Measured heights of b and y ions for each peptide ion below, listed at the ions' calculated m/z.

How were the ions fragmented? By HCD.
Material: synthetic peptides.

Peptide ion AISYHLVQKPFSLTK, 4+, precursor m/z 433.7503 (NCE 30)
147.113 20 y1
185.128 19 b2
248.160 18 y2
346.703 49 y6^2
410.750 3 y7^2
433.259 33 y11^3
448.277 15 y4
487.614 7 y12^3
516.624 31 y13^3
524.313 10 y9^2
554.319 3 y14^3
580.856 21 y10^2
595.345 21 y5
649.385 34 y11^2
692.398 100 y6
730.917 3 y12^2
774.433 4 y13^2
820.493 12 y7
948.551 3 y8
1047.620 10 y9
1160.704 2 y10

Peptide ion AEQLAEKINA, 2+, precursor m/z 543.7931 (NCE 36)
201.087 100 b2
204.098 27 y2
317.182 8 y3
323.182 2 y6^2
329.146 80 b3
445.277 38 y4
513.267 10 b5
574.320 34 y5
642.309 7 b6
645.357 59 y6
758.441 22 y7
770.404 2 b7
883.488 9 b8
886.499 3 y8
997.531 1 b9

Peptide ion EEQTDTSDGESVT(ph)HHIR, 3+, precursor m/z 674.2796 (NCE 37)
175.119 79 y1
259.092 29 b2
288.203 49 y2
425.262 100 y3
465.221 8 y7^2
558.253 21 y9^2
562.321 75 y4
659.283 14 y11^2
929.435 10 y7
1115.499 14 y9

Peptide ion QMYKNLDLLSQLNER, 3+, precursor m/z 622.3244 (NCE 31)
175.119 10 y1
260.106 6 b2
418.204 14 y3
447.213 4 b7^2
503.755 5 b8^2
531.289 29 y4
659.347 25 y5
746.379 100 y6
859.463 33 y7
893.419 10 b7
972.547 4 y8
1006.503 10 b8
1087.574 3 y9

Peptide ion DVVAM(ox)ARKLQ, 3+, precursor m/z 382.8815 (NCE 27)
147.076 7 y1
215.103 11 b2
260.160 2 y2
381.718 6 y6^2
417.237 36 y7^2
466.771 100 y8^2
516.305 1 y9^2
615.394 3 y5
762.429 2 y6
833.466 1 y7

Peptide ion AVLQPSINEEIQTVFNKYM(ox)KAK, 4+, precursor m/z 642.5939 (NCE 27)
147.113 2 y1
171.113 35 b2
218.150 2 y2
284.197 20 b3
412.255 20 b4
449.744 1 y7^2
496.274 3 y12^3
509.308 1 b5
523.279 10 y8^2
539.289 2 y13^3
572.813 8 y9^2
596.340 7 b6
620.317 4 y15^3
623.337 33 y10^2
656.344 4 y5
687.366 52 y11^2
709.424 6 b7
719.373 100 y18^3
743.908 38 y12^2
762.060 5 y19^3
808.429 25 y13^2
823.467 6 b8
872.951 21 y14^2
898.482 5 y7
929.972 29 y15^2
952.510 6 b9
986.514 6 y16^2
1030.030 7 y17^2
1045.550 4 y8
1078.556 27 y18^2
1081.552 9 b10
1144.618 2 y9
1194.636 2 b11